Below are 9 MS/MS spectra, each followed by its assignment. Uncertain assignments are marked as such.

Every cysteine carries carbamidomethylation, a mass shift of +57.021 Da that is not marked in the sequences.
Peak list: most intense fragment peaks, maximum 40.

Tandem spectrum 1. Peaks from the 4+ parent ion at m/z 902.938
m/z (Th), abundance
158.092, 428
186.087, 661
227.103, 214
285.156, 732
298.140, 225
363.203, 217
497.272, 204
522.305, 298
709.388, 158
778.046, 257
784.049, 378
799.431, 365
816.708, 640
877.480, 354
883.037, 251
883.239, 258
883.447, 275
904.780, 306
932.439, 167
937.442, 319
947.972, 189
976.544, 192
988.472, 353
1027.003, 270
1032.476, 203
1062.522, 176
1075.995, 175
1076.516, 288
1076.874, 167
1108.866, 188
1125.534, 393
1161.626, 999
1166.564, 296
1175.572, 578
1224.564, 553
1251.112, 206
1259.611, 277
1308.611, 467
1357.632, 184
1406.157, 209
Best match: unidentified

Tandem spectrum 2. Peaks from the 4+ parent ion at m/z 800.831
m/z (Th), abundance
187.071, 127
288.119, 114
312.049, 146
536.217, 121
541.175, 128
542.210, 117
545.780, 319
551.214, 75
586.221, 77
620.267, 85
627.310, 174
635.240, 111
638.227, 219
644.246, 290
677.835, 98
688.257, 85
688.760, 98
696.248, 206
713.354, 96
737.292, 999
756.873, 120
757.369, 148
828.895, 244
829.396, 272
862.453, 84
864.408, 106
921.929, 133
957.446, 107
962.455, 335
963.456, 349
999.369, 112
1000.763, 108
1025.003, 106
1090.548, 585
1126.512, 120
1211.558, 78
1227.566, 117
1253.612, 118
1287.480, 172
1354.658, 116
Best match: unknown

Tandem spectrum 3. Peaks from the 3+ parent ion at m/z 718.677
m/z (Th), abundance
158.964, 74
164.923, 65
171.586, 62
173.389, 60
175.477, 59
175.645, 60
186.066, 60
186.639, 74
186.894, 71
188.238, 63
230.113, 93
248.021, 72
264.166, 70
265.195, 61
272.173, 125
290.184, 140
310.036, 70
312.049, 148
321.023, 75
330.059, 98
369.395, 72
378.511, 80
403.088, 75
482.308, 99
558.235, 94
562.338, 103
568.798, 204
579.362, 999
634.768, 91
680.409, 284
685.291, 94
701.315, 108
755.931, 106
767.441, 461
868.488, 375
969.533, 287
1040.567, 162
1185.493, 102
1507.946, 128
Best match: unassigned

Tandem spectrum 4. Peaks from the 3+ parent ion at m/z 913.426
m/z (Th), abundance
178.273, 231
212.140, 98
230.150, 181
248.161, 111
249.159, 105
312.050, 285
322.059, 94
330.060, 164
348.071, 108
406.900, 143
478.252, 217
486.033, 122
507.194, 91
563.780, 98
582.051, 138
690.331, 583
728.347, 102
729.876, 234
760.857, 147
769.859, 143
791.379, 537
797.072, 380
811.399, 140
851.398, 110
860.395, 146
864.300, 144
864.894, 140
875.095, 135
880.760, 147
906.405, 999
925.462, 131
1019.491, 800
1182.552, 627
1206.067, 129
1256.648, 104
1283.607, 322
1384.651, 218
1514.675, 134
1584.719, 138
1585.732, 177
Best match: none found

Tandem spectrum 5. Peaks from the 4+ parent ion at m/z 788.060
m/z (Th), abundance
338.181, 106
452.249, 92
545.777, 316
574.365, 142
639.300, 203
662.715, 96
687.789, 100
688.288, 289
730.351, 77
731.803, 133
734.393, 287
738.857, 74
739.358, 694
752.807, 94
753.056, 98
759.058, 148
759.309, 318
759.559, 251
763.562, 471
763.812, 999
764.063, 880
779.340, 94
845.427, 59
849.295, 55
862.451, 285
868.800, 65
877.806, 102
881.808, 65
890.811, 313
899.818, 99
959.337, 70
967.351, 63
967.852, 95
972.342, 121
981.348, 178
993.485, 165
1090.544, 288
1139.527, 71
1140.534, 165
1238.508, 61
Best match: unidentified

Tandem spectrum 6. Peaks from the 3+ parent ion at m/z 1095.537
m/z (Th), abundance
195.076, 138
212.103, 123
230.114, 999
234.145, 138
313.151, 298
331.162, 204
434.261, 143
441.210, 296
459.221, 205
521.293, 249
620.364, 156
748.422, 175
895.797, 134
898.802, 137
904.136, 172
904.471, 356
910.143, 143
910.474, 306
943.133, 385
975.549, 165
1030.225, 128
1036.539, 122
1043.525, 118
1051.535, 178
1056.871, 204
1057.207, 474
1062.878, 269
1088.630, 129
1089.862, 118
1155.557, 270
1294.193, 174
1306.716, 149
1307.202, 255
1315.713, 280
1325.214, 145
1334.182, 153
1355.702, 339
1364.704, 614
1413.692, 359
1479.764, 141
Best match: no peptide assigned

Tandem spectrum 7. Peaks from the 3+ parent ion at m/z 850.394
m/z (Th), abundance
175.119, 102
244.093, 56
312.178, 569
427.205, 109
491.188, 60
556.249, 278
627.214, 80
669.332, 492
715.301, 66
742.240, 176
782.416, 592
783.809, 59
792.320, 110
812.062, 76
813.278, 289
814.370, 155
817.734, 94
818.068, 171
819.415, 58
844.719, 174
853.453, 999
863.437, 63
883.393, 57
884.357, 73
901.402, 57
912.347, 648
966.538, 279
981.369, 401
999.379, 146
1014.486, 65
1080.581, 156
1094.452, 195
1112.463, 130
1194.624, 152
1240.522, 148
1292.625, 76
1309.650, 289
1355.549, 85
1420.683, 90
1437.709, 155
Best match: SRS[Phospho]TDDAVSLQDNNLALLEDHR
Reliability: more likely than not, 65%
Lower-ranked matches: SRST[Phospho]DDAVSLQDNNLALLEDHR [less likely, 25%]; S[Phospho]RSTDDAVSLQDNNLALLEDHR [less likely, 10%]
These differ only in where the modification sits.
Peak identities, assuming the first:
ion	m/z
y1	175.119
int QD	244.093
y2	312.178
y3	427.205
b9-H2O^2	491.188
y4	556.249
b5	627.214
y5	669.332
b7-H3PO4	715.301
b6	742.240
y6	782.416
b14-NH3^2	783.809
b14^2	792.320
b7	813.278
b8-H3PO4	814.370
p-H3PO4^3	817.734
p-H3PO4^3 iso1	818.068
y14^2	819.415
p-NH3^3	844.719
y7	853.453
a8	884.357
b9-H3PO4	901.402
b8	912.347
y8	966.538
b9-H2O	981.369
b9	999.379
b10-H3PO4	1014.486
y9	1080.581
b10-H2O	1094.452
b10	1112.463
y10	1194.624
b11	1240.522
y11-NH3	1292.625
y11	1309.650
b12	1355.549
y12-NH3	1420.683
y12	1437.709

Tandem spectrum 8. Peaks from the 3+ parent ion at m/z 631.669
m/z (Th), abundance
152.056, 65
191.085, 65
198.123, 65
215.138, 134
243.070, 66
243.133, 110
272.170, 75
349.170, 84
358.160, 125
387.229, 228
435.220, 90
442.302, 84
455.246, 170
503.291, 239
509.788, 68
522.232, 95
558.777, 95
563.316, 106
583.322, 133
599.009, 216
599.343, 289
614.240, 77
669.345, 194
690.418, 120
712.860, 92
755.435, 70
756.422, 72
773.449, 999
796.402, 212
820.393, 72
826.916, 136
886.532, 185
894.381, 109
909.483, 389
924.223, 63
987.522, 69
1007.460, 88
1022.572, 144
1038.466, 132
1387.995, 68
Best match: none found

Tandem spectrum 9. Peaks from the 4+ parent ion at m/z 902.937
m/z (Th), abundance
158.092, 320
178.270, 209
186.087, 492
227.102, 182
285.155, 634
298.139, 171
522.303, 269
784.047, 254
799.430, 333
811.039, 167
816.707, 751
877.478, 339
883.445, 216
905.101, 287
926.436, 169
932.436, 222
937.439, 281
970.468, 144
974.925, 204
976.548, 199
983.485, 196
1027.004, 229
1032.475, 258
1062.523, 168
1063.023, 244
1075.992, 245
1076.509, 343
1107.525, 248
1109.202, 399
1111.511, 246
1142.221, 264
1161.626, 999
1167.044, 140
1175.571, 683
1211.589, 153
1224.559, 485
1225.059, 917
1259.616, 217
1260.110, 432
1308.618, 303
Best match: unknown

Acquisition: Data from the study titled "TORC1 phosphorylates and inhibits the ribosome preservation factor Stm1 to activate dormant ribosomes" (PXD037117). The study covers Saccharomyces cerevisiae and Homo sapiens. MS used: Orbitrap Fusion Lumos.